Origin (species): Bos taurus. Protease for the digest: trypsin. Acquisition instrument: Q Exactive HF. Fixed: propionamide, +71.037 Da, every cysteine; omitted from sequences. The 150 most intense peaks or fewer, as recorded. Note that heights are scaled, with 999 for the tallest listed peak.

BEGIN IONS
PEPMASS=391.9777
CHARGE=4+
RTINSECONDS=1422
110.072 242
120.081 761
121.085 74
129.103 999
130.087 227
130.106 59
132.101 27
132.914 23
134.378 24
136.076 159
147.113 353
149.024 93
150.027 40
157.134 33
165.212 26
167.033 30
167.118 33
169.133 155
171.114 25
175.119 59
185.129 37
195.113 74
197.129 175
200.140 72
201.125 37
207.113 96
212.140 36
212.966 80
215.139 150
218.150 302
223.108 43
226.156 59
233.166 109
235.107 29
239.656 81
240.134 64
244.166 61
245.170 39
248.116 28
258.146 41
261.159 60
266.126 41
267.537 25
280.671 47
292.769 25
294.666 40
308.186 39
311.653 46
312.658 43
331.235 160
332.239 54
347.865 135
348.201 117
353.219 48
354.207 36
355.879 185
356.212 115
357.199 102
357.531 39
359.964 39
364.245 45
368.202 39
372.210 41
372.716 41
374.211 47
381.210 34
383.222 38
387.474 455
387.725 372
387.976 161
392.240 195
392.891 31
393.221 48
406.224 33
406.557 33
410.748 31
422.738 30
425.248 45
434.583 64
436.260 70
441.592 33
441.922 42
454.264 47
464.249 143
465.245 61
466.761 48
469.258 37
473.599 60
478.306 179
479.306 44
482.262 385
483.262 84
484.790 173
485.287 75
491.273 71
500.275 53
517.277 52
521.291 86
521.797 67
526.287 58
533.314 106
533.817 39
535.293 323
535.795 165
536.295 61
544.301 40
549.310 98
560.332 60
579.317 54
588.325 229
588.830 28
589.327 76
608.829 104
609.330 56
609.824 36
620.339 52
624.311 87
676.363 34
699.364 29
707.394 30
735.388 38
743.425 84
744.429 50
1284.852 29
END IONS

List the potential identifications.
{"ELKEPPKGAHFLAK": 0.99}

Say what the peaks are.
y1-18	129.103
immonium F	120.081
precursor-18^4	387.474
b4-18	482.262
precursor-17^4	387.725
y1	147.113
b10-18^2	535.293
y2	218.150
immonium H	110.072
internal-PPKGAH	588.325
y1-17	130.087
y10^3	355.879
y4	478.306
y9^2	484.790
b10-18^2+i	535.795
precursor-17^4+i	387.976
y3	331.235
a2	215.139
y10^3+i	356.212
internal-FL-28	233.166
y10^2	533.314
b11-18^2	608.829
y7	743.425
b4-18+i	483.262
y4^2	239.656
internal-PPKGAH+i	589.327
y9^2+i	485.287
immonium F+i	121.085
internal-PP	195.113
y2-18	200.140
internal-PKGAH	491.273
y8^2	436.260
internal-KE-18	240.134
b10-18^2+2i	536.295
internal-FL	261.159
b13^3	473.599
internal-PK	226.156
y1-18+i	130.106
b11-18^2+i	609.330
b5-18	579.317
y3+i	332.239
b4	500.275
y7+i	744.429
b3-18	353.219
b9-18^2	466.761
y4+i	479.306
y12^3+i	441.922
internal-GAH	266.126
y7^2	372.210
internal-KE	258.146
b10^2	544.301
y10^2+i	533.817
y5^2	308.186
y2-17	201.125
internal-AHFL	469.258
internal-LA	185.129
b3-17	354.207
b6-18	676.363
internal-PP-28	167.118
y12^3	441.592
internal-LA-28	157.134

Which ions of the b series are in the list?
b4, b10 and b13.

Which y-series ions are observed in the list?
y1, y2, y3, y4, y5, y7, y8, y9, y10 and y12.